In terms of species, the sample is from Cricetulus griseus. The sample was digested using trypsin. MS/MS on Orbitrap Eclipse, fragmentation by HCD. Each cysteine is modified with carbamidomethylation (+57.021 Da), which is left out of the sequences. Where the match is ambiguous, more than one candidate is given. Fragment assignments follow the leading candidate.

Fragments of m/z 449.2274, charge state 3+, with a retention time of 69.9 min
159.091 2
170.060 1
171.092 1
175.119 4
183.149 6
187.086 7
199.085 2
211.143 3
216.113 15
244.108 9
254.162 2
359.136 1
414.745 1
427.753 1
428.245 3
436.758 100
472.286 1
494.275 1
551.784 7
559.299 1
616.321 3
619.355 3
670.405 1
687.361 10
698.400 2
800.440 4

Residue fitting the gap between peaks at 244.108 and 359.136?
The distance between the peaks is 115.028, which fits the residue mass of aspartate (D), 115.027.

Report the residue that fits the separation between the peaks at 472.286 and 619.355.
The match is phenylalanine (F): gap 147.069, residue mass 147.068.

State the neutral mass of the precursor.
The expression (m/z − 1.00728) × 3 evaluates to 1344.660 Da.

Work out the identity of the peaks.
y1 175.12 | y4 472.29 | y5 619.36 | y7(2+) 436.76 | y8(2+) 494.28 | y9(2+) 551.78 | b2 244.11 | b3 359.14 | y7-H2O(2+) 427.75 | y7-NH3(2+) 428.25 | a2 216.11 | int(PR) 254.16 | int(PRFPTV) 698.40 | imm(W) 159.09

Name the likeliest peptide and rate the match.
GWDDPRFPTVR
Match confidence: confident, 99%
Close rivals: none close

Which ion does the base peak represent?
The ion y7(2+) accounts for m/z 436.758: the last 7 residues (PRFPTVR), charge 2+.